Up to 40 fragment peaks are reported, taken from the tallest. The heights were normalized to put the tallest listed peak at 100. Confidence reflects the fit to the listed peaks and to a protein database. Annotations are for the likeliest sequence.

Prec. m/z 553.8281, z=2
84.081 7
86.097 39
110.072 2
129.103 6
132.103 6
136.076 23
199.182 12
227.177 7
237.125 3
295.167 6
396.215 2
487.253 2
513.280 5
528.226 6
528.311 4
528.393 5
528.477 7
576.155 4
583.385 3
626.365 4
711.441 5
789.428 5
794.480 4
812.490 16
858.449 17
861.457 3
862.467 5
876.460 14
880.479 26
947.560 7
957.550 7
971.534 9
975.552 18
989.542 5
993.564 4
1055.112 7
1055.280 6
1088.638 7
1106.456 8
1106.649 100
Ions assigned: {"y1+": 132.103, "y2+": 295.167, "y3+": 396.215, "y7+": 880.479, "y8+": 993.564, "b2+": 227.177, "b5+": 583.385, "b6+": 711.441, "b7+": 812.490, "b8+": 975.552, "y7-H2O+": 862.467, "b7-H2O+": 794.480, "b8-H2O+": 957.550, "a2+": 199.182, "a8+": 947.560, "prec+": 1106.649, "imm(K-NH3)": 84.081, "imm(L/I)": 86.097, "imm(Y)": 136.076}
Ranked matches:
1. LLDKLQTYL (almost certain)
Calculated monoisotopic mass: 1105.6383 Da | Precursor error: +3.0 ppm | Intensity explained: 70% | Cleavages seen: 6 of 8 | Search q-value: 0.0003 | Protein: WD repeat-containing protein 26 (WDR26, Q9H7D7) | Protein positions: 282-290 | Protein's organism: Homo sapiens
Apparently also in the isolation window: RLQDLYSIV (2+, m/z 553.81): b4+ 513.280, b5+ 626.365, b6+ 789.428, b7+ 876.460, b8+ 989.542

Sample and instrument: The sample was taken from Homo sapiens. Recorded for this sample: run type: fraction series; strain: SK-N-MC expressing HLA-A*02:01; material: cells; health: Ewing sarcoma; treatment: untreated; extract: HLA class I peptides (bb7.2 immunoprecipitation); fraction: 7. Proteolytic digestion was not part of the sample preparation. Which instrument? Orbitrap Fusion.